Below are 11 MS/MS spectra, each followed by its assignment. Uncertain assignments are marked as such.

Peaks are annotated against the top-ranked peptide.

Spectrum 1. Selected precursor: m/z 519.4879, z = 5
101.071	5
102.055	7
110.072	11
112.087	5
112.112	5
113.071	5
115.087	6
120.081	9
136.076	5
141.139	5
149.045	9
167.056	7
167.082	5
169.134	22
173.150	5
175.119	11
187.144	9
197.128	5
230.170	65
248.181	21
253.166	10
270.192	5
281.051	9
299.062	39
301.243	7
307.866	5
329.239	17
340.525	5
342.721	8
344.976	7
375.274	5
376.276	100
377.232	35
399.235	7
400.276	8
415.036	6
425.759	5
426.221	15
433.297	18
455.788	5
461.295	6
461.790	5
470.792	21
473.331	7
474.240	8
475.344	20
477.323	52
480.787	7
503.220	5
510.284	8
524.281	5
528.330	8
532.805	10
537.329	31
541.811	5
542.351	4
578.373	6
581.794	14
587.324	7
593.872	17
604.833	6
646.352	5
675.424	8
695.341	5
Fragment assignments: [(376.276, "y1 +K[+229.1629]"), (477.323, "y2 +T"), (578.373, "y3 +T"), (675.424, "y4 +P"), (480.787, "y6++ +RE"), (537.329, "y7++ +L"), (593.872, "y8++ +I"), (329.239, "b1 +[+229.1629]-V"), (400.276, "b2 +A"), (528.330, "b3 +Q"), (342.721, "b4++ +R"), (426.221, "b5++ +S[+79.9663]"), (524.281, "b7++ +PV"), (581.794, "b8++ +D"), (377.232, "b5-H3PO4++"), (425.759, "b6-H3PO4++"), (532.805, "b8-H3PO4++"), (604.833, "b10-H3PO4++"), (695.341, "b11-H2O++"), (301.243, "a1"), (169.134, "internal PV-CO"), (197.128, "internal PV"), (270.192, "internal LR"), (399.235, "internal LRE"), (101.071, "Imm-Q"), (102.055, "Imm-E"), (112.087, "Imm-R-NH3"), (230.170, "intact tag")]
Possible identities:
1. [+229.1629]-VAQRS[+79.9663]PVDSGTILREPTTK[+229.1629], near certain, 99%

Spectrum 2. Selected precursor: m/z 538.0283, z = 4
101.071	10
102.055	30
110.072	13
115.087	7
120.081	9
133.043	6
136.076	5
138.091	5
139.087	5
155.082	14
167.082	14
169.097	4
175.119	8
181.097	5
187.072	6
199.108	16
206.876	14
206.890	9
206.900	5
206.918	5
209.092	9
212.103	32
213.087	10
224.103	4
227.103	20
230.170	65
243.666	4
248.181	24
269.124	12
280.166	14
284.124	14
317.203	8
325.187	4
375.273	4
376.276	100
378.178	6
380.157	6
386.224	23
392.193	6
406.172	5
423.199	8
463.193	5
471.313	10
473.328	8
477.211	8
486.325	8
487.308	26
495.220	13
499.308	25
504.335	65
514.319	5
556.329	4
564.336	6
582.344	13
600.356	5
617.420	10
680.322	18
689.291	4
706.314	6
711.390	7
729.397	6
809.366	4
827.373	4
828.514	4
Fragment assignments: [(376.276, "y1 +K[+229.1629]"), (504.335, "y2 +Q"), (617.420, "y3 +I"), (828.514, "y5 +PN"), (317.203, "b1 +[+229.1629]-S"), (827.373, "b5"), (486.325, "y2-H2O"), (487.308, "y2-NH3"), (386.224, "b2-H3PO4"), (499.308, "b3-H3PO4"), (600.356, "b4-H3PO4"), (680.322, "b4-H2O"), (729.397, "b5-H3PO4"), (809.366, "b5-H2O"), (212.103, "internal GPG"), (269.124, "internal GPN"), (284.124, "internal PEG"), (325.187, "internal PNI"), (423.199, "internal PGGPN"), (495.220, "internal PEGPGG"), (101.071, "Imm-Q"), (102.055, "Imm-E"), (230.170, "intact tag")]
Possible identities:
1. [+229.1629]-SS[+79.9663]ITEPEGPGGPNIQK[+229.1629], very likely, 95%

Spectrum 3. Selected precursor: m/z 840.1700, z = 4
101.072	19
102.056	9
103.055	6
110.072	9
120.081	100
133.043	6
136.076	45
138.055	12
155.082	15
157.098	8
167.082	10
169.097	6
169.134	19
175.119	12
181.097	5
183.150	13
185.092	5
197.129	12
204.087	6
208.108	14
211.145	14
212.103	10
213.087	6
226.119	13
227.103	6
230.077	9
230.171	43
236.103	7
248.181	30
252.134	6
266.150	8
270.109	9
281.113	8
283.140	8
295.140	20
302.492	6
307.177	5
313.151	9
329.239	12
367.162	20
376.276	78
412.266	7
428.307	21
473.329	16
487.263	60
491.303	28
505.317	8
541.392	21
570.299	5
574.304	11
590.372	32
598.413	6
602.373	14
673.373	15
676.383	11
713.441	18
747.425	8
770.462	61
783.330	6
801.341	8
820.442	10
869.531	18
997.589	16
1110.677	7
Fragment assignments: no ion series assigned
Possible identities: no reliable match

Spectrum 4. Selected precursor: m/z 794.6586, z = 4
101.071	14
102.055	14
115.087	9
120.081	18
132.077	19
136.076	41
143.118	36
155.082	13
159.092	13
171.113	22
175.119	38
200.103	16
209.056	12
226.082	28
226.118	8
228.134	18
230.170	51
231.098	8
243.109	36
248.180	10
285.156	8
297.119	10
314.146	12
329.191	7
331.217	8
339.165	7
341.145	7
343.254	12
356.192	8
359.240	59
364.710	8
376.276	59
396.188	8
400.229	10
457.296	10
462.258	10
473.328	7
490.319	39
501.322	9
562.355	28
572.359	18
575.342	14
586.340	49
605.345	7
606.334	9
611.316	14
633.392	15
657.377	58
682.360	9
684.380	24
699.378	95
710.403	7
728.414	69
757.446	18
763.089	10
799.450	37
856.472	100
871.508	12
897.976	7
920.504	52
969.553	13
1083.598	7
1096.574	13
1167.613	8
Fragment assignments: no ion series assigned
Possible identities: unassigned

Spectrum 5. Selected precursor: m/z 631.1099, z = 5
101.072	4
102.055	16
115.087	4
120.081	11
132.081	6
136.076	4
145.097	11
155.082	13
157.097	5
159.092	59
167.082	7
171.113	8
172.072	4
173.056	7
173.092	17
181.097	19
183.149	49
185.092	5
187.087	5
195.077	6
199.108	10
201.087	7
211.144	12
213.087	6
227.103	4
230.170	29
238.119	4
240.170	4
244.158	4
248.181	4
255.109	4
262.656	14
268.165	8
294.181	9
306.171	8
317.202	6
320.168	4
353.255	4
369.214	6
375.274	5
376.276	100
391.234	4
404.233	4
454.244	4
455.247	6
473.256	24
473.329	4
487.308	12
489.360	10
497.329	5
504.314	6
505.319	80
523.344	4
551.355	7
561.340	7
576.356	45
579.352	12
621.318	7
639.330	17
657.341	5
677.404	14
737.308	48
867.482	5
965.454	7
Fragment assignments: no ion series assigned
Possible identities: none found

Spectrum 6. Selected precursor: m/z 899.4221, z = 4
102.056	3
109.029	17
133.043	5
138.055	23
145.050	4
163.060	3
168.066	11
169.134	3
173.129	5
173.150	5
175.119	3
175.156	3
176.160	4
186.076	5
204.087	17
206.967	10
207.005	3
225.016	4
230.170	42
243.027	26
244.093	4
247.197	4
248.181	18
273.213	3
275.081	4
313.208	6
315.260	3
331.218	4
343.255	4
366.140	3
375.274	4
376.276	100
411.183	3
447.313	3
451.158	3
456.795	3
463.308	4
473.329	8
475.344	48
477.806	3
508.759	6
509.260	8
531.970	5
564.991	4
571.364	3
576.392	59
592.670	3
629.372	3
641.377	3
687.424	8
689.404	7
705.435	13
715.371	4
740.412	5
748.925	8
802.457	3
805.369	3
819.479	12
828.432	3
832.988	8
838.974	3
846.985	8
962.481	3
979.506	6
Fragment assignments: no ion series assigned
Possible identities: unidentified

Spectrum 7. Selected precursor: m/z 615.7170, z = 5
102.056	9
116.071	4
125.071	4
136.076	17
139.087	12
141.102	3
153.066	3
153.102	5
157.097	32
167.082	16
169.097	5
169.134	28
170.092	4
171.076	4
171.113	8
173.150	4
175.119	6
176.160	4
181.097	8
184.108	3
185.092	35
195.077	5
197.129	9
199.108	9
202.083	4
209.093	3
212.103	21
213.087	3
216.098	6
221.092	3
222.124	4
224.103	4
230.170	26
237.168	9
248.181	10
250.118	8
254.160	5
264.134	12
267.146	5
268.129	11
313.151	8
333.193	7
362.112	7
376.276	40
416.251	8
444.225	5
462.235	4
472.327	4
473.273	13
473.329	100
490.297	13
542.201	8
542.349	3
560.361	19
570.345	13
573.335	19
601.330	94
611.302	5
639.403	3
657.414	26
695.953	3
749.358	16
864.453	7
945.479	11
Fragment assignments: no ion series assigned
Possible identities: unassigned

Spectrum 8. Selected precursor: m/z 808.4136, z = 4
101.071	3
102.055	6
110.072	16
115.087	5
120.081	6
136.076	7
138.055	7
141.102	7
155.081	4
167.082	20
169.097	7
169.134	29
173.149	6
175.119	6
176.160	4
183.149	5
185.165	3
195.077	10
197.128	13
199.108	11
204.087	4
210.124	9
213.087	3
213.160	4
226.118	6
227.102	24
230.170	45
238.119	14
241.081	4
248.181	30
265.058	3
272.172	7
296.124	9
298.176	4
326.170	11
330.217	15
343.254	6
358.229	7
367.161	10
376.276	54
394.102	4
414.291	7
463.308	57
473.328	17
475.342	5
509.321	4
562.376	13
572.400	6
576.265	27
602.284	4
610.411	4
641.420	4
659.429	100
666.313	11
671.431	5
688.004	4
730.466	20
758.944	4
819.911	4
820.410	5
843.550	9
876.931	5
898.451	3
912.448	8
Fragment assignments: no ion series assigned
Possible identities: unassigned

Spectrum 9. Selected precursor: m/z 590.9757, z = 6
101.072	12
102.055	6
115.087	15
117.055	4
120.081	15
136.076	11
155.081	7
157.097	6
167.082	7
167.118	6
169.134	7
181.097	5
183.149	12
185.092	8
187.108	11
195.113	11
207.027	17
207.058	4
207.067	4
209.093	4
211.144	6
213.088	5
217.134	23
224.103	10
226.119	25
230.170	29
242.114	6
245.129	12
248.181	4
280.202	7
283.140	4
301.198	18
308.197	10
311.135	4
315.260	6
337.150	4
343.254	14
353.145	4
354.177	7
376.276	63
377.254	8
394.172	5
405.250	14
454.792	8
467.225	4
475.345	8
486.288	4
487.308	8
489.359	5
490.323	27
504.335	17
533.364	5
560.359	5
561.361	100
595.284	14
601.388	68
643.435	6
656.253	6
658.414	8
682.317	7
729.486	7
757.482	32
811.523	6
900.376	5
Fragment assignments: no ion series assigned
Possible identities: unidentified

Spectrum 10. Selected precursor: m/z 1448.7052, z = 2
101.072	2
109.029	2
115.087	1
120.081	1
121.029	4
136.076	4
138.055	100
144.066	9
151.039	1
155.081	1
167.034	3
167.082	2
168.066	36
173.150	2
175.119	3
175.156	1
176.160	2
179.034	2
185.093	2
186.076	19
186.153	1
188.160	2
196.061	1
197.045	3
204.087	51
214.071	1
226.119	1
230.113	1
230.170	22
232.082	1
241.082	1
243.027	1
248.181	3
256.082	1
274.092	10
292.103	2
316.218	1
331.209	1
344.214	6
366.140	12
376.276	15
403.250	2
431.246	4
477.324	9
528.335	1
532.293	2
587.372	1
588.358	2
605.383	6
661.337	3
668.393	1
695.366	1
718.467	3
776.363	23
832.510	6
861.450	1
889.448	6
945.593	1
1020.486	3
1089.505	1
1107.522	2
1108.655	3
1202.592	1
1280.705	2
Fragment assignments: [(376.276, "y1 +K[+229.1629]"), (477.324, "y2 +T"), (605.383, "y3 +Q"), (718.467, "y4 +L"), (832.510, "y5 +N"), (945.593, "y6 +I"), (1108.655, "y7 +Y"), (1280.705, "y9 +GD"), (344.214, "b1 +[+229.1629]-N"), (431.246, "b2 +S"), (532.293, "b3 +T"), (661.337, "b4 +E"), (776.363, "b5 +D"), (889.448, "b6 +I"), (1020.486, "b7 +M"), (1107.522, "b8 +S"), (587.372, "y3-H2O"), (588.358, "y3-NH3"), (1089.505, "b8-H2O"), (1202.592, "b9-H2O"), (316.218, "a1"), (403.250, "a2"), (861.450, "a6"), (101.072, "Imm-Q"), (136.076, "Imm-Y"), (230.170, "intact tag")]
Possible identities:
1. [+229.1629]-NSTEDIMSLS[+79.9663]TQGDYINLQTK[+229.1629], toss-up, 60%
2. [+229.1629]-NSTEDIMSLST[+79.9663]QGDYINLQTK[+229.1629], long shot, 30%
3. [+229.1629]-NSTEDIMS[+79.9663]LSTQGDYINLQTK[+229.1629], long shot, 10%
The fragments leave the site open.

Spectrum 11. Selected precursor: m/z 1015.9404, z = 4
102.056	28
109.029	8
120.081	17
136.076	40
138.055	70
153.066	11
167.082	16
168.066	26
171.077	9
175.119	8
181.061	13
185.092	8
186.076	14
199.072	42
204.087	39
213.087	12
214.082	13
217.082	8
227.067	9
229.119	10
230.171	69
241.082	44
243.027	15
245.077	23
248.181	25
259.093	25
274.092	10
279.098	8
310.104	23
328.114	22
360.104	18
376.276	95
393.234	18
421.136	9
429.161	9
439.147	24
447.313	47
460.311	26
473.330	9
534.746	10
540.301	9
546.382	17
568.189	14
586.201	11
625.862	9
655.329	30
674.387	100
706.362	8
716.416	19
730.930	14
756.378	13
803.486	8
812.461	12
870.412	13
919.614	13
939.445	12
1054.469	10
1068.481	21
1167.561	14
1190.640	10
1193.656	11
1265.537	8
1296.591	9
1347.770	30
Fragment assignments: [(376.276, "y1 +K[+229.1629]"), (919.614, "y3 +WK[+229.1629]"), (460.311, "y3++"), (625.862, "y6++ +SED"), (1347.770, "y7 +P"), (674.387, "y7++"), (730.930, "y8++ +I"), (812.461, "y9++ +Y"), (393.234, "b1 +[+229.1629]-Y"), (540.301, "b2 +F"), (655.329, "b3 +D"), (756.378, "b4 +T"), (870.412, "b5 +N"), (1265.537, "b8 +S[+79.9663]EV"), (939.445, "b6-H3PO4"), (1068.481, "b7-H3PO4"), (1167.561, "b8-H3PO4"), (1296.591, "b9-H3PO4"), (360.104, "internal DED"), (429.161, "internal PSED"), (102.056, "Imm-E"), (120.081, "Imm-F"), (136.076, "Imm-Y"), (230.171, "intact tag")]
Possible identities:
1. [+229.1629]-YFDTNS[+79.9663]EVEEES[+79.9663]EEDEDYIPSEDWK[+229.1629]K[+229.1629] picked at isotope +1, very likely, 95%

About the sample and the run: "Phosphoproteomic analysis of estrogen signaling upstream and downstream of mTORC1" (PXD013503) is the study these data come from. Organism: Homo sapiens. Source instrument: Q Exactive.